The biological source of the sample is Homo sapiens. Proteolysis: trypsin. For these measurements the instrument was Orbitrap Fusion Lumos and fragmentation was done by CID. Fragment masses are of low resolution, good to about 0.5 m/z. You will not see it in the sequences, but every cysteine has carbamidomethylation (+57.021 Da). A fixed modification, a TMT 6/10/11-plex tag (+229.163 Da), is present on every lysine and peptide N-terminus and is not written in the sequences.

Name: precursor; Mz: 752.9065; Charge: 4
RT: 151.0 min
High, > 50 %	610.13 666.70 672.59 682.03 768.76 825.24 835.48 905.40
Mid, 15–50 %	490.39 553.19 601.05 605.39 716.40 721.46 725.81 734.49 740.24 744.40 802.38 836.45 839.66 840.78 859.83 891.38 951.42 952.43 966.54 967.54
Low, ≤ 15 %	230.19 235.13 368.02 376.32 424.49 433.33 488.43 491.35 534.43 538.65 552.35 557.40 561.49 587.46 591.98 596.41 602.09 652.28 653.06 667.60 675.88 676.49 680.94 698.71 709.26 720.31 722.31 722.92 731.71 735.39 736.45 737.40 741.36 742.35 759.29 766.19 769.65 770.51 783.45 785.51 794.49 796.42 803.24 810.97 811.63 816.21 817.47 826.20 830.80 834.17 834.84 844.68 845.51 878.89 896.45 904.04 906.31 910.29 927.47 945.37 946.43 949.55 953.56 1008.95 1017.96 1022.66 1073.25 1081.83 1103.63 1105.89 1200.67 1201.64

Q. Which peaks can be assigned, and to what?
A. 376.32 y1, 490.39 y2, 605.39 y3, 835.48 y5, 966.54 y6, 1103.63 y7, 552.35 y7++, 1200.67 y8, 601.05 y8++, 680.94 y9++, 839.66 y12++, 721.46 y16+++, 424.49 b3++, 488.43 b4++, 553.19 b5++, 610.13 b6++, 666.70 b7++, 740.24 b8++, 768.76 b9++, 825.24 b10++, 905.40 b11++, 682.03 b13+++, 725.81 b14+++, 840.78 b17+++, 878.89 b18+++, 817.47 y5-H2O, 716.40 y4-H2O or b2-H2O, 734.49 y4 or b2, 802.38 b16+++ or y18-H2O+++, 491.35 y2 13C, 836.45 y5 13C, 967.54 y6 13C, 1201.64 y8 13C

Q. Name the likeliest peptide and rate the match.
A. KFIQENIFGICPHMTEDNK - very strong, 99%